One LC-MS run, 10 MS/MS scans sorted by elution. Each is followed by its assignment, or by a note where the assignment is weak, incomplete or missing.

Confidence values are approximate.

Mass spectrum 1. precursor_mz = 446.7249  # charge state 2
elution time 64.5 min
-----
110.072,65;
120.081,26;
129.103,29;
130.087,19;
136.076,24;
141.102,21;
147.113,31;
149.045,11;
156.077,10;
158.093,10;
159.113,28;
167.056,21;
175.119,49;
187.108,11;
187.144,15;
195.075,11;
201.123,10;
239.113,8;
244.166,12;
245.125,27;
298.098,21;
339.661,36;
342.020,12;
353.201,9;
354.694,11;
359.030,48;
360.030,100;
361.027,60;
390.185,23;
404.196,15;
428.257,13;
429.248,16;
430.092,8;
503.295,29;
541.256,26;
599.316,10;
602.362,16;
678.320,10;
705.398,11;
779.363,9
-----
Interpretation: ITHHC[+57.0215]PK
Assignment confidence: 0.99
Precursor error: -3.6 ppm | Backbone bonds with an ion: 6 of 6 | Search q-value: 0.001
Peak labels: y1 +K 147.113, y2 +P 244.166, y3 +C[+57.0215] 404.196, y4 +H 541.256, y5 +H 678.320, y5^2+ 339.661, y6 +T 779.363, y6^2+ 390.185, y1-H2O 129.103, y1-NH3 130.087, a2 187.144, H immonium 110.072

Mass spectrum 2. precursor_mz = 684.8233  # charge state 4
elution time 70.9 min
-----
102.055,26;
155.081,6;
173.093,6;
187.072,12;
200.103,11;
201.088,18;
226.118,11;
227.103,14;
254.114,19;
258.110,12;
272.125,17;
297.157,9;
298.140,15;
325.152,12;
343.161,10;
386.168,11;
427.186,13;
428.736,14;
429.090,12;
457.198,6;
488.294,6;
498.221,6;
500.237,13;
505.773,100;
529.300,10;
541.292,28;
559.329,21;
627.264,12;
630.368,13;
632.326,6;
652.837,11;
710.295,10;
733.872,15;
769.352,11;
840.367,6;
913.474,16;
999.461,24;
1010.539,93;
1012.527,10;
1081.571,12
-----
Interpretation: EAAAPEAEAETEAGEQAAPGPEAAGAK[+57.0215]R
Assignment confidence: 0.35
Peak labels: y4 488.294, y5 +A 559.329, y6 +A 630.368, y8^2+ +PE 428.736, y10 +PG 1010.539, y10^2+ 505.773, y11 +A 1081.571, y11^2+ 541.292, y15^2+ 733.872, b2 +EA 201.088, b3 +A 272.125, b4 +A 343.161, b9 840.367, y13-NH3^2+ 632.326, b3-H2O 254.114, b4-H2O 325.152, a1 102.055, a2 173.093, int(PG) 155.081, int(GE) 187.072, int(QA) 200.103, int(APG) 226.118, int(PE) 227.103, int(EQ) 258.110, int(AAPG) 297.157, int(APE) 298.140, int(AGEQ) 386.168, int(PEAE) 427.186, int(PEAEA) 498.221, int(PEAEAE) 627.264

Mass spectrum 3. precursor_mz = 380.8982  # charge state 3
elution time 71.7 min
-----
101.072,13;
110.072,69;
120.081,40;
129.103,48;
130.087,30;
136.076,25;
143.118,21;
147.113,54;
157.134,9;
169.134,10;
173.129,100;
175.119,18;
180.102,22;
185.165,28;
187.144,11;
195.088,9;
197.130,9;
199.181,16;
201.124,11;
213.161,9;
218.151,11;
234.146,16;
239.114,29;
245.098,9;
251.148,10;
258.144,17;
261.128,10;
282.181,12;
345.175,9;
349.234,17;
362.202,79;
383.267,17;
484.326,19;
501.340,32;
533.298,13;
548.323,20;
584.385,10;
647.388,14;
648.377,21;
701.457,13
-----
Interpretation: SLTHTVLLQK selected as M+1
Assignment confidence: 0.80
Peak labels: y1 +K 147.113, y4 +LLQ 501.340, y6 +TV 701.457, b2 +SL 201.124, y1-H2O 129.103, y1-NH3 130.087, y2-NH3 258.144, a2 173.129, Q immonium 101.072, H immonium 110.072

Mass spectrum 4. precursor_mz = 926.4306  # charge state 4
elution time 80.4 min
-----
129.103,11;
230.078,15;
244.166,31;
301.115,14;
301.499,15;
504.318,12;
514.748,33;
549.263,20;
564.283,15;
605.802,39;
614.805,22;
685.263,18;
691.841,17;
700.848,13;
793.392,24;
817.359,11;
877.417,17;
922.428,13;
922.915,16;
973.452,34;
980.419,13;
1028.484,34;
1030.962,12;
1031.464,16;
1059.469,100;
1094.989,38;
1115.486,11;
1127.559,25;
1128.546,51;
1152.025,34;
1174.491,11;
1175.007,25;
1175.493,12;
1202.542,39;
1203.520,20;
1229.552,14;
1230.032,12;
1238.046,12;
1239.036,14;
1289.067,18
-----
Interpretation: LPGK[+57.0215]TEDTEVTATNAGDGSEDATEKPTLAEDEEPK
Assignment confidence: 0.30
Peak labels: y2 +PK 244.166, y7 817.359, y10 +PTL 1128.546, y18^2+ 973.452, y19^2+ +D 1030.962, y20^2+ +G 1059.469, y21^2+ +A 1094.989, y22^2+ +N 1152.025, y23^2+ +T 1202.542, y24^2+ +A 1238.046, b9 1028.484, b9^2+ 514.748, b10 +V 1127.559, b10^2+ 564.283, b11^2+ +T 614.805, b13^2+ +AT 700.848, b15^2+ +NA 793.392, y1-H2O 129.103, y24-NH3^2+ 1229.552, b11-H2O^2+ 605.802, b13-H2O^2+ 691.841, int(GDG) 230.078, int(AGDG) 301.115, y19^2+ M+1 1031.464

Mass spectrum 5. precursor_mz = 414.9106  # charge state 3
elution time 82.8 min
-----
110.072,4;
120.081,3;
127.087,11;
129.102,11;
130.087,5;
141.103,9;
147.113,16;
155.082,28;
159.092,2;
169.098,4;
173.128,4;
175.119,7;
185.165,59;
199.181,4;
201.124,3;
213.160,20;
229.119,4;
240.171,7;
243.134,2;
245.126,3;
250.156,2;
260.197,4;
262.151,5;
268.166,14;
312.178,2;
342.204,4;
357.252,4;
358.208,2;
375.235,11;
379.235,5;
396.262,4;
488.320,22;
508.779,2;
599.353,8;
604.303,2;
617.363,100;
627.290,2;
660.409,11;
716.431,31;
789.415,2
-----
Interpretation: LLNLK[+57.0215]NDSLR
Assignment confidence: 0.40
Peak labels: y1 +R 175.119, y3 +SL 375.235, y5 +ND 604.303, y6 +K[+57.0215] 789.415, y8^2+ +NL 508.779, y3-NH3 358.208, a2 199.181

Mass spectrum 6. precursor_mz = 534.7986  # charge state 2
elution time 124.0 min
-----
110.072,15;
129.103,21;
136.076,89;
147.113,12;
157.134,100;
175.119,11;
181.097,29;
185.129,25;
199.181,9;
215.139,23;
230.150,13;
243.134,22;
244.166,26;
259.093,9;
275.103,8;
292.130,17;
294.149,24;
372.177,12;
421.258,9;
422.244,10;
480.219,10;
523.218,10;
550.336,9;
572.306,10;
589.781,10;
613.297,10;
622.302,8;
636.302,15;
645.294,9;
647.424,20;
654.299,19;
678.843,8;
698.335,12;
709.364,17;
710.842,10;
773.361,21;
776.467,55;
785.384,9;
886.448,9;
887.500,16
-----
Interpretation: YQEILVFR selected as M+1
Assignment confidence: 0.98
Backbone bonds with an ion: 4 of 7 | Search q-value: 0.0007 | Organism: Gallus gallus
Peak labels: y1 +R 175.119, y3 +VF 421.258, y5 +IL 647.424, y6 +E 776.467, b2 +YQ 292.130, y7-NH3 887.500, b2-NH3 275.103, Y immonium 136.076

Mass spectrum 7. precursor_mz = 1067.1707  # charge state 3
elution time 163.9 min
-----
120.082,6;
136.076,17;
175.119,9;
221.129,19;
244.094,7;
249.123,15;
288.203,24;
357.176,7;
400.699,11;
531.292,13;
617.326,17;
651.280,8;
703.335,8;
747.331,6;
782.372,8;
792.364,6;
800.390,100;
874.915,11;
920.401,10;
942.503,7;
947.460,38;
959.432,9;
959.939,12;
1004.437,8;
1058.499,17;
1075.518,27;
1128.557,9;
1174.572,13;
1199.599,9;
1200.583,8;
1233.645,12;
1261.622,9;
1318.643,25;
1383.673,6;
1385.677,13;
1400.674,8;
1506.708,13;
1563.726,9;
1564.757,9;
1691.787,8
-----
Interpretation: TFLGSVSHLGEASNYQGMGSVQFPGDQDLR selected as M+2
Assignment confidence: 0.99
Backbone bonds with an ion: 18 of 29 | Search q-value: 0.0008 | Organism: Gallus gallus
Peak labels: y1 +R 175.119, y2 +L 288.203, y4 +QD 531.292, y6 +GD 703.335, y7 +P 800.390, y7^2+ 400.699, y8 +F 947.460, y9 +Q 1075.518, y10 +V 1174.572, y11 +S 1261.622, y12 +G 1318.643, y14 +GM 1506.708, b2 +TF 249.123, b9 942.503, b11 +GE 1128.557, b12 +A 1199.599, b14 +SN 1400.674, b15 +Y 1563.726, b15^2+ 782.372, b16 +Q 1691.787, b17^2+ +G 874.915, y9-NH3 1058.499, b14-NH3 1383.673, b19-H2O^2+ 959.939, a2 221.129, int(DQ) 244.094, int(QDL) 357.176, F immonium 120.082, Y immonium 136.076

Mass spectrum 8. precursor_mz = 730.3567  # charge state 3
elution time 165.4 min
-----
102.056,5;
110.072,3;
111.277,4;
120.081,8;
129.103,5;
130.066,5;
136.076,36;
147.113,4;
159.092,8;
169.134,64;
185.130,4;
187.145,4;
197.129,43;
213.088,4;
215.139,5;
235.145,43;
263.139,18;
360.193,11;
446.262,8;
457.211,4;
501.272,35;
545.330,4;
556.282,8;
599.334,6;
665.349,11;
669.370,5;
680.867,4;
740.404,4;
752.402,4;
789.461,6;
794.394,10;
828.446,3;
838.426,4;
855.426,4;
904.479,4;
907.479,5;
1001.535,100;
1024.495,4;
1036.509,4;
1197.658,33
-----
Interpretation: LTGLH[+57.0215]QMWEELESTTQTK
Assignment confidence: 0.30
Lower-ranked matches: LTGLHQM[+57.0215]WEELESTTQTK (confidence 0.05)
Peak labels (first sequence): y1 +K 147.113, y6 665.349, y7 +E 794.394, y8 +L 907.479, y9 +E 1036.509, b2 +LT 215.139, b7 838.426, b8 +W 1024.495, y1-H2O 129.103, b2-H2O 197.129, a2 187.145, E immonium 102.056, H immonium 110.072, W immonium 159.092

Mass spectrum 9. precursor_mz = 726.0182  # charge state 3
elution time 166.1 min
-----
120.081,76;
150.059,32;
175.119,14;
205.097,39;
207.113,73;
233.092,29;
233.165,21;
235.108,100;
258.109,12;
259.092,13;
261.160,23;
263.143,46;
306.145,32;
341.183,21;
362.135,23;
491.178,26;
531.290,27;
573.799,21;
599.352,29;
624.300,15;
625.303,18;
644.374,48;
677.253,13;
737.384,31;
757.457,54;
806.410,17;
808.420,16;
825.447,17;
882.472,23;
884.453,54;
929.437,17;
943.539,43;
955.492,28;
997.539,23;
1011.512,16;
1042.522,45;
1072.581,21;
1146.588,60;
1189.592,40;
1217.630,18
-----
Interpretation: DAAVM[+15.9949]AFGC[+57.0215]ILEGPEPNQLK
Assignment confidence: 0.90
Precursor error: -0.6 ppm | Backbone bonds with an ion: 5 of 19 | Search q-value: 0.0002
Peak labels: y5 599.352, y7 +PE 825.447, y8 +G 882.472, y9 +E 1011.512, b3 +DAA 258.109, y7-NH3 808.420, F immonium 120.081

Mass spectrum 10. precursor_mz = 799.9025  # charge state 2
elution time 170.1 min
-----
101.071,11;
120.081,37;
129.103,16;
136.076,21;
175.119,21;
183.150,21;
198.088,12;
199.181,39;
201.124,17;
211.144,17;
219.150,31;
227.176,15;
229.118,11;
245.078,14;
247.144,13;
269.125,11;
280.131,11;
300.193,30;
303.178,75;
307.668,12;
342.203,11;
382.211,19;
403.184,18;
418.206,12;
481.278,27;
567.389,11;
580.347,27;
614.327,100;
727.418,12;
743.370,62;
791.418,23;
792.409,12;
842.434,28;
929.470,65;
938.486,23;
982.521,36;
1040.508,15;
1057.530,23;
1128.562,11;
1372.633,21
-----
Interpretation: LLDEW[+3.9949]FTLDEVSK
Assignment confidence: 0.75
Peak labels: y7 791.418, y8 +F 938.486, y9 +W[+3.9949] 1128.562, y11 +DE 1372.633, b2 +LL 227.176, b3 +D 342.203, y1-H2O 129.103, a2 199.181, F immonium 120.081

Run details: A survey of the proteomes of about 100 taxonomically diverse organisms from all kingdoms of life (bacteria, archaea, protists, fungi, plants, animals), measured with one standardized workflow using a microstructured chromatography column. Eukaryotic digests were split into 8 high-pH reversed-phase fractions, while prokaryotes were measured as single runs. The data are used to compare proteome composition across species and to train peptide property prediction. Automated in-StageTip (PreOmics iST) lysis, reduction and alkylation at 95 °C, trypsin/LysC digestion; eukaryotic peptides fractionated into 8 high-pH reversed-phase fractions; nanoLC on uPAC micropillar columns, label-free DDA on Q Exactive HF-X. Conditions of this sample: organism: Gallus gallus; fraction: high-pH fraction 7. Digest: trypsin. Fragmented by HCD.